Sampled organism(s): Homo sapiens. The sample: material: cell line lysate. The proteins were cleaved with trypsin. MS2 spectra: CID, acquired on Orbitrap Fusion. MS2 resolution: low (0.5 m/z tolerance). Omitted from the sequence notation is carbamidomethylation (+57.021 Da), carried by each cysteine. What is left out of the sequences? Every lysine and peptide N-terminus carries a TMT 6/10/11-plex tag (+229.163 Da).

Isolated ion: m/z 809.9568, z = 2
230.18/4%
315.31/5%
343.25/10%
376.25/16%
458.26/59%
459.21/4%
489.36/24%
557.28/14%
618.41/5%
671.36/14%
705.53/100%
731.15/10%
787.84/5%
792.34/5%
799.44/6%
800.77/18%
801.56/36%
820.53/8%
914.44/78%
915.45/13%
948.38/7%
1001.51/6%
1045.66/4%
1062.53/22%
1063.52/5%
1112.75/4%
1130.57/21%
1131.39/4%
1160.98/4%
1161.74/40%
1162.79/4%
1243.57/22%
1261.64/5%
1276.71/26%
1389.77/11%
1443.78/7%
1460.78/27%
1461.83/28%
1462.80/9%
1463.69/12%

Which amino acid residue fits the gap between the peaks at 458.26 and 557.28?
Subtraction gives 99.02, which matches the residue mass of valine (V) (99.07).

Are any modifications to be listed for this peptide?
No, none.

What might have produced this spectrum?
1) LDVNQDSELK [very high, 99%]

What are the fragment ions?
a1+ 315.31, b1+ 343.25, y1+ 376.25, b2+ 458.26, b2+ isotope 459.21, y2+ 489.36, b3+ 557.28, y3+ 618.41, b4+ 671.36, y4+ 705.53, b5+ 799.44, precursor-H2O++ 800.77, y5+ 820.53, b6+ 914.44, b6+ isotope 915.45, y6+ 948.38, b7+ 1001.51, y7-NH3+ 1045.66, y7+ 1062.53, y7+ isotope 1063.52, b8+ 1130.57, b8+ isotope 1131.39, y8+ 1161.74, y8+ isotope 1162.79, b9+ 1243.57, y9+ 1276.71